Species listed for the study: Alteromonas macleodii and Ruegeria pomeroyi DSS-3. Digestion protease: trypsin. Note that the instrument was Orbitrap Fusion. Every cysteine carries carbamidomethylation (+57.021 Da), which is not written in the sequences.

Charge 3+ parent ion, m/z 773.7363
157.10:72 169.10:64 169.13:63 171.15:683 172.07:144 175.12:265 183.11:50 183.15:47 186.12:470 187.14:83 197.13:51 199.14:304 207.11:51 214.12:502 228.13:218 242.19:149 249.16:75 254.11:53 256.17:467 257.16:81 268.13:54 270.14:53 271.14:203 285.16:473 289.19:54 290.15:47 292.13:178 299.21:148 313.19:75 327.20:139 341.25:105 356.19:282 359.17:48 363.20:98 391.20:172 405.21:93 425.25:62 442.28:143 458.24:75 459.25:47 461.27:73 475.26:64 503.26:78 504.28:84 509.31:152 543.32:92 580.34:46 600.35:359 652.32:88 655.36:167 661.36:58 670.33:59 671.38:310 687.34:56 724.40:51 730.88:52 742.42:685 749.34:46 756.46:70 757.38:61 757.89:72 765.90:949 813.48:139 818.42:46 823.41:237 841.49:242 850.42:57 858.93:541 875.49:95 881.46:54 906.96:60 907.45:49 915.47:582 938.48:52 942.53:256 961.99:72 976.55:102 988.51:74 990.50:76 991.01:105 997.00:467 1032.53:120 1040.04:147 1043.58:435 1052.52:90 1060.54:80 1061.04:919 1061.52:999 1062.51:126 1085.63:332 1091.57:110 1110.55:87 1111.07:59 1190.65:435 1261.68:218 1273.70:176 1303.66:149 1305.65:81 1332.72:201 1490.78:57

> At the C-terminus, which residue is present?
That is arginine (R).

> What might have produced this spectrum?
VVGAYLADARPGPNGPEPVHFR 0.99

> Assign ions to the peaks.
175.12: y1, 459.25: y3, 655.36: y5, 881.46: y7, 938.48: y8, 1052.52: y9, 1303.66: y12, 652.32: y12^2, 765.90: y14^2, 823.41: y15^2, 858.93: y16^2, 915.47: y17^2, 997.00: y18^2, 1032.53: y19^2, 1061.04: y20^2, 1110.55: y21^2, 199.14: b2, 256.17: b3, 327.20: b4, 757.38: y14-17^2, 850.42: y16-17^2, 906.96: y17-17^2, 988.51: y18-17^2, 990.50: b20-18^2, 991.01: b20-17^2, 171.15: a2, 299.21: a4, 228.13: internal-VGA, 292.13: internal-GAY, 391.20: internal-VGAY, 405.21: internal-GAYL
Probably co-isolated: NVAAFTTVAAGTPVAR (2+), giving 214.12: b2, 285.16: b3, 356.19: b4, 442.28: y4, 503.26: b5, 543.32: y5, 600.35: y6, 671.38: y7, 742.42: y8, 841.49: y9, 942.53: y10, 1043.58: y11, 1190.65: y12, 1261.68: y13, 1332.72: y14